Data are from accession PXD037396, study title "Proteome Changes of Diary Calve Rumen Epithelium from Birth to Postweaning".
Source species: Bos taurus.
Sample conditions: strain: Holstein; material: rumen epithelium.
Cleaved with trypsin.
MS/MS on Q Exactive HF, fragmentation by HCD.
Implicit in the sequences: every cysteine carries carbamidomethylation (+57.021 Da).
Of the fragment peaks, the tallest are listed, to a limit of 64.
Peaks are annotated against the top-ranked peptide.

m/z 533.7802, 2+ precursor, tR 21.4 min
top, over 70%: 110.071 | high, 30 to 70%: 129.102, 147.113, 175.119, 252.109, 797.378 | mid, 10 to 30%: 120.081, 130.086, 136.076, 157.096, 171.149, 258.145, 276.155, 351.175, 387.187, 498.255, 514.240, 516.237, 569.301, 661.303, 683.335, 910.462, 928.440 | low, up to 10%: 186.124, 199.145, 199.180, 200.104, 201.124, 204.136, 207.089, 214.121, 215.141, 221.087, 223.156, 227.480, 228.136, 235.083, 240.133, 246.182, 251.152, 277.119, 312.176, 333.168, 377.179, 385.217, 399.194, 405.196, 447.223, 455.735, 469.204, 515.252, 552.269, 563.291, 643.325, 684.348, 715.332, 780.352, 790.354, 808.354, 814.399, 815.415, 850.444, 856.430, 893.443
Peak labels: immonium H = 110.071, a2 = 129.102, b2 = 157.096, y1 = 175.119, y2 = 312.176, y6^2 = 399.194, y7-NH3^2 = 447.223, y7^2 = 455.735, y3 = 498.255, b6 = 569.301, y5 = 683.335, y6-NH3 = 780.352, y6 = 797.378, y7-NH3 = 893.443, y7 = 910.462
Assignment: GVLNNAWHR, probability 99%
Modifications: none; Calculated monoisotopic mass: 1065.5468 Da; Explained intensity: 42%; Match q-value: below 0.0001; Taxon: Bos taurus; Order taken from the database: G1-V2, N5-A6